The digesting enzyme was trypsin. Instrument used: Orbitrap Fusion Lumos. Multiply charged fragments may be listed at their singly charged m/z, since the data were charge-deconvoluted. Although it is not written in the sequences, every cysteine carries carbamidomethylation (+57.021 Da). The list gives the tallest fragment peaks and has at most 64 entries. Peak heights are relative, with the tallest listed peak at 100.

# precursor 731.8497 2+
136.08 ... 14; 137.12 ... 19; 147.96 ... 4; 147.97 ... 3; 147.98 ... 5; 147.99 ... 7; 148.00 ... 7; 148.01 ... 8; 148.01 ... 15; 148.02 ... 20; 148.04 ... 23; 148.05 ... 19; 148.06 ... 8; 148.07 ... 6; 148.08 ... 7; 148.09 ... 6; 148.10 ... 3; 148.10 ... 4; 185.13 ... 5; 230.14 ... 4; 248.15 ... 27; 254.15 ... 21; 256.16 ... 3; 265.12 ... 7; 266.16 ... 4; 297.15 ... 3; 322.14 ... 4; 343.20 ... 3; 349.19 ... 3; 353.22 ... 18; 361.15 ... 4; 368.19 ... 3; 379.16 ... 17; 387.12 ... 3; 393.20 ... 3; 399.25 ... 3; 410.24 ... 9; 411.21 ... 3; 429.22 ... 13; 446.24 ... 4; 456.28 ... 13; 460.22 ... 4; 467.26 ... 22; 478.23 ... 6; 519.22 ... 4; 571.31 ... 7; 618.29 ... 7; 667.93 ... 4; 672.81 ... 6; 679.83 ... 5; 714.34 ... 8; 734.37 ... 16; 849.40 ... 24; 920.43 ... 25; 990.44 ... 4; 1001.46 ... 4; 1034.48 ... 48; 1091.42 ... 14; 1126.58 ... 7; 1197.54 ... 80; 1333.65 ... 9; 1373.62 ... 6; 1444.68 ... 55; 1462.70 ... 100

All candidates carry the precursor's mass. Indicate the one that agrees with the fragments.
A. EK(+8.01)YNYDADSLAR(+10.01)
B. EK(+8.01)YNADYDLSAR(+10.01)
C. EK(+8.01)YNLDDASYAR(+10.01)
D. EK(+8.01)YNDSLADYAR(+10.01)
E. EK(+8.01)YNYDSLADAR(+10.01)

Answer: B
Matched b and y ions by option: 10 for A, 13 for B, 8 for C, 8 for D and 8 for E.

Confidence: 0.99
Ion assignments:
* 1462.70 = p
* 1197.54 = y10
* 1034.48 = y9
* 248.15 = b2-18
* 920.43 = y8
* 849.40 = y7
* 734.37 = y6
* 136.08 = imm(Y)
* 456.28 = y4
* 429.22 = b3
* 1333.65 = y11
* 571.31 = y5
* 185.13 = y1
* 266.16 = b2
* 411.21 = b3-18
* 343.20 = y3
* 256.16 = y2